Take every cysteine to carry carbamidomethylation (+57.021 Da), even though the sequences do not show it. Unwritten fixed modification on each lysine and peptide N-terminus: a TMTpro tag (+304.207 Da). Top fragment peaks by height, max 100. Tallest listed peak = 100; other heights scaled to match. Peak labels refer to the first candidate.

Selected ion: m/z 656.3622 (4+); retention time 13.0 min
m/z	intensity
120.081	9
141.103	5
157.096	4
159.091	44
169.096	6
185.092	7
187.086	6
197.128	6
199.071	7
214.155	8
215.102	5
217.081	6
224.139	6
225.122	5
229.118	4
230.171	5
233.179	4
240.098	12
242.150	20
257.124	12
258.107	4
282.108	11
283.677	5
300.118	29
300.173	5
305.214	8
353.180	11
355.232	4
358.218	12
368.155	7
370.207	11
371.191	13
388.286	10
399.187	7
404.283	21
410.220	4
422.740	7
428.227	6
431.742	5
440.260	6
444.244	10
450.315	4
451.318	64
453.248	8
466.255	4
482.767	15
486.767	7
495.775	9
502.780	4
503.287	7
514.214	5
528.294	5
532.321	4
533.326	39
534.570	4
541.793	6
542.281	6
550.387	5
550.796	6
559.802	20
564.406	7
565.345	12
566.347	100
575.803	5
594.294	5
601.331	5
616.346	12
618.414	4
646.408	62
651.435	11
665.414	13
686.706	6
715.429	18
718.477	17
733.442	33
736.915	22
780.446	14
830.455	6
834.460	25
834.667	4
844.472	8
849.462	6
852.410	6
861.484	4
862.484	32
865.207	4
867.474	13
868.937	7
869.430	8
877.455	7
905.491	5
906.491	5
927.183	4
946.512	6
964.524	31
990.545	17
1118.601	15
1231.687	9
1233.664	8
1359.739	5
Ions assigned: [(451.318, "y1+"), (566.347, "y2+"), (283.677, "y2++"), (665.414, "y3+"), (780.446, "y4+"), (867.474, "y5+"), (964.524, "y6+"), (482.767, "y6++"), (575.803, "y7++"), (404.283, "b1+"), (533.326, "b2+"), (646.408, "b3+"), (733.442, "b4+"), (862.484, "b5+"), (990.545, "b6+"), (1118.601, "b7+"), (1231.687, "b8+"), (1359.739, "b9+"), (849.462, "y5-H2O+"), (946.512, "y6-H2O+"), (715.429, "b4-H2O+"), (844.472, "b5-H2O+"), (618.414, "a3+"), (157.096, "int(PS-CO)"), (185.092, "int(PS)"), (199.071, "int(SE-H2O)"), (214.155, "int(QL-CO)"), (215.102, "int(DV)"), (217.081, "int(SE)"), (240.098, "int(EQ-H2O)"), (242.150, "int(QL)"), (257.124, "int(QQ)"), (258.107, "int(EQ)"), (282.108, "int(PSD-H2O)"), (300.118, "int(PSD)"), (300.173, "int(LW)"), (355.232, "int(LQL)"), (370.207, "int(QQL)"), (399.187, "int(PSDV)"), (428.227, "int(QLW)"), (514.214, "int(PSDVD)"), (159.091, "immonium W"), (305.214, "cleaved tag")]
Likeliest peptide: VELSEQQLQLWPSDVDK, 99%
Modifications: only the fixed ones | Calculated monoisotopic mass: 2621.4198 Da | Backbone bonds with an ion: 16 of 16 | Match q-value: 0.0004 | Protein match: 2',3'-cyclic-nucleotide 3'-phosphodiesterase (CNP, P09543) | Position in protein: 300-316 | Measured neutral mass: 2621.420 Da | Order taken from the database: none

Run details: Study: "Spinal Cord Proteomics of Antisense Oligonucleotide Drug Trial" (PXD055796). The specimen is from Homo sapiens. The protein sample was treated with trypsin for digestion. MS instrument: Orbitrap Astral | fragmentation: HCD.